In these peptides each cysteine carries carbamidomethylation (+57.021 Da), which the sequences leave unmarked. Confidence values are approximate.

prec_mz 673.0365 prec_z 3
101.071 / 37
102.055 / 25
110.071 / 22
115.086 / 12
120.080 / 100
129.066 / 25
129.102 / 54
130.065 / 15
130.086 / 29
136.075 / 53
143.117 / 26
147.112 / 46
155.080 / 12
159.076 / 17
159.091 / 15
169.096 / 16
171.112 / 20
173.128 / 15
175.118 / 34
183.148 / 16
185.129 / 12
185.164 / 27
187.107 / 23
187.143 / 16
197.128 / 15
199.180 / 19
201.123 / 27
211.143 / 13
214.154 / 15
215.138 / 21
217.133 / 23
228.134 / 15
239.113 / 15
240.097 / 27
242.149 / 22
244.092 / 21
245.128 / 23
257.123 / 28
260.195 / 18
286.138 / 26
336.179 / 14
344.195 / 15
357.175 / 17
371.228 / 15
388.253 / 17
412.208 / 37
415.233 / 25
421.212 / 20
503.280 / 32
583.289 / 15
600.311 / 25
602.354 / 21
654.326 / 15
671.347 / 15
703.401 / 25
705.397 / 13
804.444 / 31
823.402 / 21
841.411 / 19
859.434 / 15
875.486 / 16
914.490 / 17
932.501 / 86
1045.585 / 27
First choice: QQPFVASTLLGATTVDQLK (prob. 85%) / QQPFVASTLLGATSVEQLK (prob. 10%)
Theoretical neutral mass: 2016.0892 Da; Precursor error: -0.7 ppm; Matched intensity: 70%; Neutral mass: 2016.088 Da; Residues whose order the peaks leave open: P3-V5, S7-T8
Marked peaks (top candidate):
101.07 → a1
120.08 → F immonium
129.07 → int. GA
129.10 → y1-H2O
130.09 → y1-NH3
143.12 → int. VA-CO
147.11 → y1
159.08 → int. AS
171.11 → int. VA
173.13 → int. TV-CO
187.14 → int. TL-CO
197.13 → int. TL-H2O
201.12 → int. TV
214.15 → int. QL-CO
215.14 → int. TL
217.13 → int. PF-CO
239.11 → b2-H2O
240.10 → b2-NH3
242.15 → int. QL
244.09 → int. DQ
245.13 → int. PF
257.12 → b2
260.20 → y2
344.20 → int. PFV
357.18 → int. DQL
371.23 → y3-NH3
388.25 → y3
415.23 → int. PFVA
503.28 → y4
583.29 → b5-NH3
600.31 → b5
602.35 → y5
654.33 → b6-NH3
671.35 → b6
703.40 → y6
804.44 → y7
841.41 → b8-H2O
859.43 → b8
875.49 → y8
914.49 → y9-H2O
932.50 → y9
1045.59 → y10

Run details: The proteins were cleaved with trypsin. Fragmentation by HCD; spectra measured on Q Exactive HF.